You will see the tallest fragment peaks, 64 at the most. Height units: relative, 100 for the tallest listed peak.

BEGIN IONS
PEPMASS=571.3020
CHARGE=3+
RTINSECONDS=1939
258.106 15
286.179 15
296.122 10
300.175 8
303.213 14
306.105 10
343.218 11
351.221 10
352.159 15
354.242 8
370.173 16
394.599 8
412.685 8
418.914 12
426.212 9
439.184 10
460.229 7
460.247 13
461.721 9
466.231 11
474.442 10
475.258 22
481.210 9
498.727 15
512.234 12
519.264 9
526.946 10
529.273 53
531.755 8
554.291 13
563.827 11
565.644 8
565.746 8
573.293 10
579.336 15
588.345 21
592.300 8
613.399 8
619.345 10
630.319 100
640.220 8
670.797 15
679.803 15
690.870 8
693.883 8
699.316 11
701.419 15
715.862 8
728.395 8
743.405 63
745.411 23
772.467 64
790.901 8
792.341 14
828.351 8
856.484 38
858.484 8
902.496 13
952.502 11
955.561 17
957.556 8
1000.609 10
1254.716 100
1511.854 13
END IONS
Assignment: AEGAEPSANLALLGDKR - 99%
Mods: none; Molecular formula: C72H122N22O26; Theoretical neutral mass: 1710.8901 Da; Precursor mass error: -3.4 ppm; Bonds covered: 8 of 16; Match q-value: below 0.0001; Protein: Oxacillin resistance-associated protein fmtC (CCNA_02127, A0A0H3C9V2); Location: 227-243; Species: Caulobacter vibrioides; Precursor neutral mass: 1710.884 Da; Order not fixed by the main ion series: A1-G3, A4-E5, S7-L10, G14-D15, K16-R17
Marked peaks: 303.213 (y2), 475.258 (y4), 588.345 (y5), 701.419 (y6), 351.221 (y6++), 772.467 (y7), 579.336 (y11++), 1254.716 (y12), 258.106 (b3), 619.345 (y12-NH3++), 370.173 (internal PSAN), 554.291 (internal PSANLA)

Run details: Species sampled: Caulobacter vibrioides NA1000. Experimental condition: strain: NA1000; material: whole cells. The digesting enzyme was trypsin. The data come from timsTOF Pro.